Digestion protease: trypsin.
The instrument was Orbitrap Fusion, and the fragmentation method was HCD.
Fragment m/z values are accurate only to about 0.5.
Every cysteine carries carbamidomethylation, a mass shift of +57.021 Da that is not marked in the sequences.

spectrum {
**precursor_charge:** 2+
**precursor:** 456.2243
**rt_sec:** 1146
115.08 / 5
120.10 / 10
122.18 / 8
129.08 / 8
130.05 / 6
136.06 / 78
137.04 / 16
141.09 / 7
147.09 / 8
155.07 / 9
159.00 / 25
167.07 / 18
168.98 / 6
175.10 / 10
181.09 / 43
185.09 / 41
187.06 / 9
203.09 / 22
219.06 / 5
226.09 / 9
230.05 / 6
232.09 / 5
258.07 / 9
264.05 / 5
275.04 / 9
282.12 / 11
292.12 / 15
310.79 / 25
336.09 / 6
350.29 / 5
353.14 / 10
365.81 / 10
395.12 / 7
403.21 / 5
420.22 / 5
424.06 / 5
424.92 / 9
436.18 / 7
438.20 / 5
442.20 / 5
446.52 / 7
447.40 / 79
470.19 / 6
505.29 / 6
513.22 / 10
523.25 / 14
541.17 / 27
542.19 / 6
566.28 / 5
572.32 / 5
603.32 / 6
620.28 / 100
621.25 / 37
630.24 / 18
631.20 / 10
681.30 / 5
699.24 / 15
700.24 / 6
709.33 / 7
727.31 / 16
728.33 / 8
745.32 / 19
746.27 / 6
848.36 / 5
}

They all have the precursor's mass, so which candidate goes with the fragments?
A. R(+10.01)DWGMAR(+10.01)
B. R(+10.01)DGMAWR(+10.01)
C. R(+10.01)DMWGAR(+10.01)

Answer: B
Matches (b and y ions) = 5 for A, 8 for B and 5 for C.

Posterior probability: 0.99
Peak identities:
159.00 W immonium
167.07 y1-H2O
185.09 y1
264.05 b2-H2O
282.12 b2
353.14 y2-H2O
442.20 y3
447.40 precursor-H2O²⁺
470.19 b4
513.22 a5
523.25 b5-H2O
541.17 b5
542.19 b5 iso1
630.24 y5
631.20 y5 iso1
709.33 b6-H2O
727.31 b6
745.32 y6
746.27 y6 iso1